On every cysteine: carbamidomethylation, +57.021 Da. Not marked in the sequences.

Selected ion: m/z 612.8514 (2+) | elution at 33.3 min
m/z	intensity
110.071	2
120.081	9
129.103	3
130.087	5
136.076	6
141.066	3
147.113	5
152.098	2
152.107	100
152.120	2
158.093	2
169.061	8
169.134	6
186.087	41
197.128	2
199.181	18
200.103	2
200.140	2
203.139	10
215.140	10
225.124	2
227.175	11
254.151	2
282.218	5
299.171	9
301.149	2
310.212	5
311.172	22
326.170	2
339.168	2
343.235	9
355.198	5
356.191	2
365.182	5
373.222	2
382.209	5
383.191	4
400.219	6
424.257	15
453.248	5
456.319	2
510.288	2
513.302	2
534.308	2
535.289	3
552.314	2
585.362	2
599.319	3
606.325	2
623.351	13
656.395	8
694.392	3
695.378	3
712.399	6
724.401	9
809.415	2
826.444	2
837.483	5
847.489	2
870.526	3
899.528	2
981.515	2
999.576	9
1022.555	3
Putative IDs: {"ANLTAQINK(+68.03)LA": "firm"}
PTMs: crotonylation on K9 | Molecular formula: C54H93N15O17 | Calculated monoisotopic mass: 1223.6874 Da | Precursor error: +0.7 ppm | Bond coverage: 7 of 10 | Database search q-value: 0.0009 | Organism: Escherichia coli | Measured neutral mass: 1223.688 Da | Stretches of unproven order: A1-N2, A5-Q6, L10-A11
Matched peaks: 158.093 [a2], 169.061 [b2-NH3], 186.087 [b2], 203.139 [y2], 299.171 [b3], 301.149 [int TAQ], 356.191 [int QIN], 382.209 [b4-H2O], 383.191 [b4-NH3], 400.219 [b4], 424.257 [int INK(+68.03)], 453.248 [b5-H2O], 513.302 [y4], 552.314 [int QINK(+68.03)], 599.319 [b6], 694.392 [b7-H2O], 695.378 [b7-NH3], 712.399 [b7], 809.415 [b8-NH3], 826.444 [b8], 1022.555 [b9]

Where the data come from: Taxonomy: Escherichia coli. Sample details: material: whole-cell protein; genotype: wild type; extract: crotonyl-lysine peptide enrichment. enzyme=trypsin. Acquisition details: instrument Q Exactive, fragmentation HCD.